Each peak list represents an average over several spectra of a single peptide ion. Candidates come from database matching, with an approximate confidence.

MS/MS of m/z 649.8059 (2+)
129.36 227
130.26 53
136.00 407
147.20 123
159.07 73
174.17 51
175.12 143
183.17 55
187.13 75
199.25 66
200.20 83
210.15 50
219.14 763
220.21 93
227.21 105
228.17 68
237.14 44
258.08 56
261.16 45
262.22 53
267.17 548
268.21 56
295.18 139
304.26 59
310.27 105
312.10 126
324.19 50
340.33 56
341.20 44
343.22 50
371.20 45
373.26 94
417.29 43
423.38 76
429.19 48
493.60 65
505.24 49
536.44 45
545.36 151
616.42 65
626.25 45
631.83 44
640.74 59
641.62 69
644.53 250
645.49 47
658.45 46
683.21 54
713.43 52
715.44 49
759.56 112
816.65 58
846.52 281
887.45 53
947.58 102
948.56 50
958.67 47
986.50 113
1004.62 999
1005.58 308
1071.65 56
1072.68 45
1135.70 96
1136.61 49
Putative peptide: YMGTSDVQLER (prob. 99%)
Chemical formula: C54H87N15O20S
Share of listed intensity explained: 46%
Species: Zea mays
Stretches of unproven order: none
Fragment matches: 175.12 -> y1 | 267.17 -> a2 | 295.18 -> b2 | 304.26 -> y2 | 324.19 -> a3 | 417.29 -> y3 | 545.36 -> y4 | 644.53 -> y5 | 645.49 -> y5 M+1 | 759.56 -> y6 | 846.52 -> y7 | 947.58 -> y8 | 948.56 -> y8 M+1 | 986.50 -> y9-H2O | 1004.62 -> y9 | 1005.58 -> y9 M+1 | 1135.70 -> y10 | 1136.61 -> y10 M+1

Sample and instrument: The sample derives from Zea mays. The technique used to fragment the peptides was HCD. Fragment tolerance: 0.5 m/z.